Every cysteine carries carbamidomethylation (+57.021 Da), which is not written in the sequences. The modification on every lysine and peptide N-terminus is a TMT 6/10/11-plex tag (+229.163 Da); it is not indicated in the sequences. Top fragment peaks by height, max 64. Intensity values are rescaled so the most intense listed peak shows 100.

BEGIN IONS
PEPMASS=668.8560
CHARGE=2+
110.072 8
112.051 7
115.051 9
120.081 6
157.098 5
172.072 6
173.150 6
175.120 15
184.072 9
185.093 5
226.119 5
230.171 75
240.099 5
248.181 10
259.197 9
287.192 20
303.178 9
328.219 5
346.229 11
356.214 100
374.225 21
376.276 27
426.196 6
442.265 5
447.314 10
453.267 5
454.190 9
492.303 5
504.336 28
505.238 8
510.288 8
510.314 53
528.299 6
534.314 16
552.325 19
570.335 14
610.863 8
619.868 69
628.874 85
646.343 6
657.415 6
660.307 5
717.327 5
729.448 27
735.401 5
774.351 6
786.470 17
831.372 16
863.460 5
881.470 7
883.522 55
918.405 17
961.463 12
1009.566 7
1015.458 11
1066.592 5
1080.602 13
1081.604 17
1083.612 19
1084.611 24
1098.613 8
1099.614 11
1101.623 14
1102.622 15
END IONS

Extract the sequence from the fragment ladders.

Precursor (2+) at m/z 668.8560: neutral mass 1335.697 Da.

Stepping through the y ions from the C-terminus, beginning from water plus a proton (19.018):
y1 376.276: +357.258 = K(+229.16)
y2 447.314: +71.038 = A
y3 504.336: +57.022 = G
y5 729.448: +225.112 = possibly P + Q (order not shown)
y6 786.470: +57.022 = G
y7 883.522: +97.052 = P
Whole peptide (MH+) minus the last y ion: 453.18 = residues not identified by this step

b series from the N-terminal end, starting value H+ (1.007):
b1 287.192: +286.185 = G with the terminal +229.16
b2 454.190: +166.998 = S(+79.97)

Combined: GS(ph)PG<225.112>GAK. These steps give only the mass of each gap.

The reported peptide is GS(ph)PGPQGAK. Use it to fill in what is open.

225.112 = PQ (calculated 225.111)
Peptide mass: 1335.695 Da (calculated).

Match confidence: confident, 99%
Assignments: 376.276 y_1 +K; 447.314 y_2 +A; 504.336 y_3 +G; 729.448 y_5 +PQ; 786.470 y_6 +G; 883.522 y_7 +P; 442.265 y_7²⁺; 287.192 b_1 +G; 454.190 b_2 +S(ph); 356.214 b_2-H3PO4; 453.267 b_3-H3PO4; 510.288 b_4-H3PO4; 735.401 b_6-H3PO4; 863.460 b_8-H3PO4; 259.197 a_1; 426.196 a_2; 619.868 parent-H3PO4²⁺; 230.171 whole tag